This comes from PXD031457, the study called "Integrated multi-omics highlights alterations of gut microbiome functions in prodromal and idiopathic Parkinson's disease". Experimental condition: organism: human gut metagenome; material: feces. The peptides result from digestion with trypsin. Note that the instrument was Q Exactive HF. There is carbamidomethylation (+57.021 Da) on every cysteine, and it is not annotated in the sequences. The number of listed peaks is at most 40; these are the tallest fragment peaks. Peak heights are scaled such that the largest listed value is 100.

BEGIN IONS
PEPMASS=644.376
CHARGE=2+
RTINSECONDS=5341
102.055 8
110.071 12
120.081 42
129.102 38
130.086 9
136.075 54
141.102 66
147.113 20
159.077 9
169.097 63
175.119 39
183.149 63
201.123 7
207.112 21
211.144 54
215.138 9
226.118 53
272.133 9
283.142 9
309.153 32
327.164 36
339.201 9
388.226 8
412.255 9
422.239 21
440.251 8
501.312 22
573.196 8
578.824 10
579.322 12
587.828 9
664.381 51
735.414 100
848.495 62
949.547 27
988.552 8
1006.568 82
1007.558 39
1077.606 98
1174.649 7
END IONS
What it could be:
* LPAGTIAYLVNR	near certain
Mods: none | Elemental formula: C59H98N16O16 | Bonds covered: 10 of 11 | Residues the ladder does not order: V10-N11
Explained peaks:
136.08 → Y immonium
141.10 → int. PA-CO
159.08 → int. GT
169.10 → int. PA
175.12 → y1
183.15 → a2
211.14 → b2
215.14 → int. TI
226.12 → int. PAG
272.13 → y2-NH3
327.16 → int. PAGT
339.20 → b4
388.23 → y3
412.26 → a5
422.24 → b5-H2O
440.25 → b5
501.31 → y4
578.82 → y11-H2O^2
579.32 → y11-NH3^2
587.83 → y11^2
664.38 → y5
735.41 → y6
848.50 → y7
949.55 → y8
988.55 → y9-H2O
1006.57 → y9
1077.61 → y10
1174.65 → y11